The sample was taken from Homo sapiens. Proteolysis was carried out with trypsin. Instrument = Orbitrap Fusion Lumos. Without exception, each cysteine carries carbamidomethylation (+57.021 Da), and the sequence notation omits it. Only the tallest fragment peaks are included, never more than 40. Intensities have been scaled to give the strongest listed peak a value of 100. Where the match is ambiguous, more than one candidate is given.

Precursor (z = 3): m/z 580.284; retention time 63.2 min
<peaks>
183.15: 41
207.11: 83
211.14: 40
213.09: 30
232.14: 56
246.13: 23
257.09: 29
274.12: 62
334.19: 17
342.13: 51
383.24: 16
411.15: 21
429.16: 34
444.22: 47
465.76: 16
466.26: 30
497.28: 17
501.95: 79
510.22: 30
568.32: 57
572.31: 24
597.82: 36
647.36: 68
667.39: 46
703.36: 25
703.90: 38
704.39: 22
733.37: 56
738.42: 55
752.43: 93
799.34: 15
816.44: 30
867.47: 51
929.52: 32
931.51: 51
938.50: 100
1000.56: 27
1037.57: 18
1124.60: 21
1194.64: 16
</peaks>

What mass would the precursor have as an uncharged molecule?
1737.830 Da, calculated as (m/z − 1.00728) × 3.

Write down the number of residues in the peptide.
Residues: 16.

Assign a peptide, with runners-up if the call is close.
ICPDESVAEAVANHVK (0.99)

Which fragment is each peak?
246.13 → a2
274.12 → b2
334.19 → y6++
342.13 → internal PDE
383.24 → y3
429.16 → internal PDES
497.28 → y4
568.32 → y5
667.39 → y6
733.37 → y14++
738.42 → y7
867.47 → y8
938.50 → y9
1037.57 → y10
1124.60 → y11

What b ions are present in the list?
b2.